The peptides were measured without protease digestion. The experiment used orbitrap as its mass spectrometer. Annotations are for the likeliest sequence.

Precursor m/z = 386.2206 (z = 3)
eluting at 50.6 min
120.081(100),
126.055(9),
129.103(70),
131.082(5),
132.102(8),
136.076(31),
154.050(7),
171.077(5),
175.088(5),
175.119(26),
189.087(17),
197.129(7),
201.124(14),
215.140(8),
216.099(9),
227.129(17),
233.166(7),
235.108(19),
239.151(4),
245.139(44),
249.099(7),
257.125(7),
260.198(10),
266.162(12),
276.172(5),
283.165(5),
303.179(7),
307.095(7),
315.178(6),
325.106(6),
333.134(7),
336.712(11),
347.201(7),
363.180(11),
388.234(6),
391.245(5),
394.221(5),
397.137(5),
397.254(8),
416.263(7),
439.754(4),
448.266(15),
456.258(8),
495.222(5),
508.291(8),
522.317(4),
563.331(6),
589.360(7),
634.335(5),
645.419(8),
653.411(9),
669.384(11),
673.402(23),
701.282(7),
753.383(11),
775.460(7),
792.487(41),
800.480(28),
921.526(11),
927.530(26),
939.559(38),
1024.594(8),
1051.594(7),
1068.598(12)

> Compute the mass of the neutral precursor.
1155.640 Da = 3 × (m/z − 1.00728).

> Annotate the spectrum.
ion	m/z
F immonium	120.081
y1	132.102
a2	216.099
y2	260.198
internal-KQH	394.221
y3	397.254
y4-NH3	508.291
internal-KQHK	522.317
y5	653.411
y6	800.480
y8-H2O	1024.594

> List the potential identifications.
NEIFKQHKL
Chance of being right: 98%

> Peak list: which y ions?
y1, y2, y3, y5 and y6.

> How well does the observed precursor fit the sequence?
Taking 386.2206 as the calculated m/z, the error equals -0.1 ppm.